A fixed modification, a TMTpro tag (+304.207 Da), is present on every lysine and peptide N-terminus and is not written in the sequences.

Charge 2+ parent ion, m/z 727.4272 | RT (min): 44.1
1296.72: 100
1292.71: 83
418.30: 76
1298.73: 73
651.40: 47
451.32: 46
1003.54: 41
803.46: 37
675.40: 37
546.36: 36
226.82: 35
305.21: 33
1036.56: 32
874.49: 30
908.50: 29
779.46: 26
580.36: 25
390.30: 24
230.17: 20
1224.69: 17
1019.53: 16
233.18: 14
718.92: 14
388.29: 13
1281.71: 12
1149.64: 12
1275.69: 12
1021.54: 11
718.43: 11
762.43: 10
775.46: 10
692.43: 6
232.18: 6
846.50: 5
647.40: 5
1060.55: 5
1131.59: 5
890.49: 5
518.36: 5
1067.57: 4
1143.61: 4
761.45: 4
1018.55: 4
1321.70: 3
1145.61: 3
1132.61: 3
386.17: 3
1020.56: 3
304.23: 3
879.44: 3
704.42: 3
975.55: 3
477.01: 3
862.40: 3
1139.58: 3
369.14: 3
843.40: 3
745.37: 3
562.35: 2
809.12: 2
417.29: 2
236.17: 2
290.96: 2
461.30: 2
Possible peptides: {"LQEQAEK": 0.99}
Mods: only the fixed ones
Chemical formula: C51[13C]14H110N12[15N]4O20
Precursor error: -2.4 ppm
Explained intensity: 56%
Bonds covered: 6 of 6
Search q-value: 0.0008
Measured neutral mass: 1452.840 Da
Ions assigned:
* 418.30 = b1
* 651.40 = y3
* 451.32 = y1
* 1003.54 = b6
* 803.46 = b4
* 675.40 = b3
* 546.36 = b2
* 305.21 = intact tag
* 1036.56 = y6
* 874.49 = b5
* 908.50 = y5
* 779.46 = y4
* 580.36 = y2
* 390.30 = a1
* 1019.53 = y6-NH3
* 718.92 = p-NH3^2+
* 718.43 = p-H2O^2+
* 762.43 = y4-NH3
* 775.46 = a4
* 846.50 = a5
* 647.40 = a3
* 890.49 = y5-H2O
* 518.36 = a2
* 761.45 = y4-H2O
* 1018.55 = y6-H2O
* 386.17 = int. QEQ
* 562.35 = y2-H2O

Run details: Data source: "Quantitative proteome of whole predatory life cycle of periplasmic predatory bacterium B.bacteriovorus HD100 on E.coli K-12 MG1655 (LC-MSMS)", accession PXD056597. Sample organism: Bdellovibrio bacteriovorus HD100. Proteins were cut into peptides with trypsin. Which instrument? Orbitrap Fusion Lumos.